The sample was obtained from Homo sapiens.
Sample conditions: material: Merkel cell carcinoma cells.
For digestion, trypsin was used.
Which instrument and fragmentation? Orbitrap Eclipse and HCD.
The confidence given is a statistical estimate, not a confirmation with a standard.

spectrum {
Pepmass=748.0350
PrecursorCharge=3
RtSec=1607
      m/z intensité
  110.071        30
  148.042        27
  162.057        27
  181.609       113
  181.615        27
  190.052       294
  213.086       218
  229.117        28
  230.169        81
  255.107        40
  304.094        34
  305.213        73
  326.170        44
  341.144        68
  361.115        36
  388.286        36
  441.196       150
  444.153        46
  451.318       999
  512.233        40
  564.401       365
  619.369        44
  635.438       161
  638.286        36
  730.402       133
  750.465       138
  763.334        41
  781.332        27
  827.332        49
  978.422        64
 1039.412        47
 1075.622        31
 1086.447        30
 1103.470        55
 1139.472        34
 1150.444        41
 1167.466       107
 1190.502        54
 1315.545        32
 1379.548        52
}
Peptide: [Acetyl]-M[Oxidation]NGTLDHPDQPDLDAIK[TMTpro]
ID confidence: 99%
Modifications: acetylation on the N-terminus, oxidation on M1 and a TMTpro tag on K17
Formula: C89[13C]7H153N23[15N]2O34S
Calculated mass: 2241.0908 Da
Precursor mass error: -3.4 ppm
Intensity explained: 82%
Bonds covered: 11 of 16
Source protein: CUGBP Elav-like family member 1 (CELF1, Q92879)
Protein positions: 1-17
Precursor neutral mass: 2241.083 Da
Order not fixed by the main ion series: T4-H7, P8-D9, P11-D12
Interpreted peaks: 110.07 H immonium, 162.06 a1, 190.05 b1, 213.09 internal PD, 229.12 internal LD, 304.09 b2, 305.21 intact tag, 326.17 internal PDL, 341.14 internal PDQ, 361.12 b3, 441.20 internal PDLD, 444.15 b4-18, 451.32 y1, 512.23 internal PDLDA, 564.40 y2, 635.44 y3, 750.47 y4, 763.33 b7-64, 827.33 b7, 1039.41 b9, 1075.62 y7, 1103.47 b10-64, 1139.47 a10, 1150.44 b10-17, 1167.47 b10, 1315.55 b12-64, 1379.55 b12